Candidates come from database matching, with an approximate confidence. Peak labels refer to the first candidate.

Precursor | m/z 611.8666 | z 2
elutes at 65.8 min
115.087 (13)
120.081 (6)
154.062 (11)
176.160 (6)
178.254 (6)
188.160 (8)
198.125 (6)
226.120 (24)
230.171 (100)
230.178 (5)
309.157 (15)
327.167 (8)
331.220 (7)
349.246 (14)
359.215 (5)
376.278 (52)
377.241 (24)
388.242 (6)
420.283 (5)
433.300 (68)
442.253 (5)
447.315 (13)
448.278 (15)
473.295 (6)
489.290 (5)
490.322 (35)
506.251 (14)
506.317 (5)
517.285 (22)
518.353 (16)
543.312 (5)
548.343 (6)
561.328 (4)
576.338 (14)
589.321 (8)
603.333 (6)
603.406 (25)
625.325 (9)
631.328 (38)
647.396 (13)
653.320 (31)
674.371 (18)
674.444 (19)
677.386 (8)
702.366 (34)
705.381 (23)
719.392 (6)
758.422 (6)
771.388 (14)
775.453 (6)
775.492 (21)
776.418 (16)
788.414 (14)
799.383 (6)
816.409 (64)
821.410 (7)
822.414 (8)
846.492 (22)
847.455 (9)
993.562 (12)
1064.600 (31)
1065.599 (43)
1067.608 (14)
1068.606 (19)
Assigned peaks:
376.278 y1
447.315 y2
518.353 y3
647.396 y4
775.453 y5
846.492 y6
377.241 b1
448.278 b2
576.338 b3
705.381 b4
776.418 b5
847.455 b6
758.422 y5-NH3
349.246 a1
420.283 a2
548.343 a3
677.386 a4
120.081 immonium F
230.171 intact tag
Top hit: [+229.1629]-FAQEAAK[+229.1629]
Confidence: high
Molecular formula: C50[13C]8H93N11[15N]2O15
Theoretical neutral mass: 1221.7123 Da
Precursor mass error: +5.2 ppm
Intensity explained: 33%
Source protein: 4-hydroxy-tetrahydrodipicolinate reductase (dapB, B8FQZ3)

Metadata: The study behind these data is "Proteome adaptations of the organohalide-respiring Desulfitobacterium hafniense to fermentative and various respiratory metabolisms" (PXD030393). The sample originates from Desulfitobacterium hafniense DCB-2. Sample conditions: strain: DCB-2; material: cells; extract: OFF-Gel peptide fraction; fraction: 06. The protease here was trypsin. The spectra come from Orbitrap Fusion Lumos, and fragmentation was by HCD.